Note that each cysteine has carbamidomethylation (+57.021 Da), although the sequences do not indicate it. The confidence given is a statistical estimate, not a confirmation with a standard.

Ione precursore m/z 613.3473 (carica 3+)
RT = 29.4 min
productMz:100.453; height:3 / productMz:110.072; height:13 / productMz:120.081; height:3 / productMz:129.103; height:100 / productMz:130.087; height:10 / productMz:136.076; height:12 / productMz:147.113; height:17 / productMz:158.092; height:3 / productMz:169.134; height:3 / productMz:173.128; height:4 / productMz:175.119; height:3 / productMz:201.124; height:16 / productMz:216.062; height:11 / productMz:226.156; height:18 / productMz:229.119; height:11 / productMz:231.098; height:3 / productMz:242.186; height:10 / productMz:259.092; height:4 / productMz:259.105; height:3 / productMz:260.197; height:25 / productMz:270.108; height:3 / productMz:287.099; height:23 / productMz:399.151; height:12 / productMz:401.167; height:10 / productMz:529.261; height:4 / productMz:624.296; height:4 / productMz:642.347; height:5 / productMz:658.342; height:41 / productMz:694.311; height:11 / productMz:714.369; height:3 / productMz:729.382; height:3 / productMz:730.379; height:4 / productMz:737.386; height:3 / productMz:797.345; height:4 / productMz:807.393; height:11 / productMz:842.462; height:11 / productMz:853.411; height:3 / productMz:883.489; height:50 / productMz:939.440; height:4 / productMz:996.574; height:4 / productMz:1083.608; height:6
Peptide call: IKGDLDISIPKPEGDLK
Confidence: 99%
Modified residues: none
Chemical formula: C82H140N20O27
Calculated mass: 1837.0197 Da
Error: +0.2 ppm
Explained intensity: 62%
Backbone bonds with an ion: 8 of 16
From protein: AHNAK nucleoprotein (Ahnak, E9Q616)
Species: Mus musculus
Order not fixed by the main ion series: I1-K2, G3-D6, P10-K11, P12-D15
Peak assignments: y1 = 147.113, y2 = 260.197, y6 = 658.342, y8 = 883.489, y9 = 996.574, y10 = 1083.608, b2 = 242.186, b6 = 642.347, b8 = 842.462, y1-H2O = 129.103, y1-NH3 = 130.087, PEGD internal = 399.151, GDLD internal = 401.167, PKPEGD internal = 624.296

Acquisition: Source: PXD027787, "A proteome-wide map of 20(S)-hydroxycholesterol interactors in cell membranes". This sample is of Mus musculus origin. Protease for the digest: trypsin. Fragmentation method: HCD.